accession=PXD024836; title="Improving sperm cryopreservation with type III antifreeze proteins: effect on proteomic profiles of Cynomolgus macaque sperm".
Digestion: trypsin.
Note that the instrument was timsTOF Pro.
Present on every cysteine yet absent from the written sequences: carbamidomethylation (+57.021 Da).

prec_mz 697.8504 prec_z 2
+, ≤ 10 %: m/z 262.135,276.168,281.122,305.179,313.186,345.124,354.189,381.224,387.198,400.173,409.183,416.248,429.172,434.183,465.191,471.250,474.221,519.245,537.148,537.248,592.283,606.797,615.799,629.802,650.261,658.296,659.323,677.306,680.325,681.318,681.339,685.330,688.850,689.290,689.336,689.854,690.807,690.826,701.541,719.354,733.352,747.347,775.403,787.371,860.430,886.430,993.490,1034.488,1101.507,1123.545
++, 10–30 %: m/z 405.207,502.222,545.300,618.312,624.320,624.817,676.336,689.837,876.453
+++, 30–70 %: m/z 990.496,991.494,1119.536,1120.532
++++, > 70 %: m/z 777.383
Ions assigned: y4 545.300, y5 +M 676.336, y6 +T 777.383, y7 +V 876.453, y8 +N 990.496, y9 +E 1119.536, y10²⁺ +K 624.320, b2 +FK 276.168, b3 +E 405.207, b3-H2O 387.198, b4-NH3 502.222, precursor-H2O²⁺ 688.850, precursor-NH3²⁺ 689.336, int. KENV 471.250, y10²⁺ 13C 624.817, y8 13C 991.494, y9 13C 1120.532
Best candidate: FKENVTMEQLR - very strong, 99%
PTMs: none; Theoretical neutral mass: 1393.7024 Da; Error: -11.6 ppm; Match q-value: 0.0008; Stretches of unproven order: E8-R11
Further peaks fit a co-eluting peptide: SCDSSLAELGDDK/2 at m/z 698.79, with y2 262.135, y4 434.183, y7 747.347, y8 860.430, y10 1034.488